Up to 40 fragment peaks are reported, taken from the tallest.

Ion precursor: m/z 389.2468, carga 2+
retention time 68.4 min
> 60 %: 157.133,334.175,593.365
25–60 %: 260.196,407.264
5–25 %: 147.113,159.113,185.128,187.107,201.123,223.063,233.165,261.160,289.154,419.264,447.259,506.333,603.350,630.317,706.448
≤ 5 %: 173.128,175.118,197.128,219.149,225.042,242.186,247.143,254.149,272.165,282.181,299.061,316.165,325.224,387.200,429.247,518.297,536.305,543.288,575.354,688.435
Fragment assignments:
  147.113 y1+ +K
  260.196 y2+ +I
  407.264 y3+ +F
  506.333 y4+ +V
  593.365 y5+ +S
  706.448 y6+ +L
  185.128 b2+ +AL
  518.297 b5+ +SVF
  242.186 y2-H2O+
  575.354 y5-H2O+
  688.435 y6-H2O+
  254.149 b3-H2O+
  157.133 a2+
  159.113 int. SV-CO
  173.128 int. LS-CO
  187.107 int. SV
  201.123 int. LS
  219.149 int. VF-CO
  233.165 int. FI-CO
  247.143 int. VF
  261.160 int. FI
  316.165 int. SVF-H2O
  334.175 int. SVF
  447.259 int. LSVF
Hits:
1. ALSVFIK | 0.95
PTMs: none
Formula: C38H64N8O9
Cleavages seen: 6 of 6
Neutral mass: 776.479 Da

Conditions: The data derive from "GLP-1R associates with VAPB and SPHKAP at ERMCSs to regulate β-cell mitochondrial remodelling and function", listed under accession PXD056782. The sample derives from Rattus norvegicus. Sample conditions: material: beta cell line (insulinoma cells); extract: anti-FLAG co-immunoprecipitate, on-bead tryptic digest. Protease for the digest: trypsin. MS2 spectra: HCD, acquired on Q Exactive.